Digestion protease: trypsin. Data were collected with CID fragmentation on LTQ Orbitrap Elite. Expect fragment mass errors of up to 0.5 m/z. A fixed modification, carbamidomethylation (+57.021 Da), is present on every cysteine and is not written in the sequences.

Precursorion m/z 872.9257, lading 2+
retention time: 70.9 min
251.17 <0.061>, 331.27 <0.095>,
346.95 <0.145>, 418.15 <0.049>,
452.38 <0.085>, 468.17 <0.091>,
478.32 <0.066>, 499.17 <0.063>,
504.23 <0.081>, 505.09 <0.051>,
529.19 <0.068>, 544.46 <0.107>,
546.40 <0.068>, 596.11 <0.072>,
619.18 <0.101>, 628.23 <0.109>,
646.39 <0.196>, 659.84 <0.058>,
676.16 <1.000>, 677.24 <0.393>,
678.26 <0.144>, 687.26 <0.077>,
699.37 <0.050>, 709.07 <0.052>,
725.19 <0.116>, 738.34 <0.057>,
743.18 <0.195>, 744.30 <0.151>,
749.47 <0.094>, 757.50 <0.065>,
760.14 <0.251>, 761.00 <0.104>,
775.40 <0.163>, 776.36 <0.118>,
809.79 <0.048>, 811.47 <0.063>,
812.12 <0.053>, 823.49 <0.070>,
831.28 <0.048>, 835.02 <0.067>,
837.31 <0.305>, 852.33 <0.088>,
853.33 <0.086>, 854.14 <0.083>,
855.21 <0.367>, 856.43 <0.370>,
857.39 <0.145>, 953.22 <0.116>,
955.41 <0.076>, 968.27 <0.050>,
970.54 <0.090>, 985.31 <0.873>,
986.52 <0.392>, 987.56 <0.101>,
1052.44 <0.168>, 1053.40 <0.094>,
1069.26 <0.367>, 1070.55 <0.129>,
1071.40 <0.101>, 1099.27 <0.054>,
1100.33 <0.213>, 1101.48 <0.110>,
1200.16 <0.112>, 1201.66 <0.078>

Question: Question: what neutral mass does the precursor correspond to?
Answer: 1743.837 Da, i.e. (m/z − 1.00728) × 2.

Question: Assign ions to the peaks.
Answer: 504.23: y_5, 619.18: y_6, 676.16: y_7, 775.40: y_8, 985.31: y_10, 1099.27: y_11, 823.49: y_16^2+, 646.39: b_6, 760.14: b_7, 970.54: b_9, 1069.26: b_10, 968.27: y_10-17, 628.23: b_6-18, 743.18: b_7-17, 953.22: b_9-17, 1052.44: b_10-17, 418.15: a_4, 677.24: y_7 iso1, 761.00: b_7 iso1, 1053.40: b_10-17 iso1

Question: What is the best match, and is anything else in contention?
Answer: VACDVTNPLVGDNGASR [99%]

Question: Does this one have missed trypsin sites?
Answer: No, none.

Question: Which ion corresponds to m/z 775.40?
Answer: The signal at m/z 775.40 corresponds to y_8, namely the last 8 residues (VGDNGASR), charge 1+.

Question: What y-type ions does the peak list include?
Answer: y5, y6, y7, y8, y10, y11 and y16.

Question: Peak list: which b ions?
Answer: b6, b7, b9 and b10.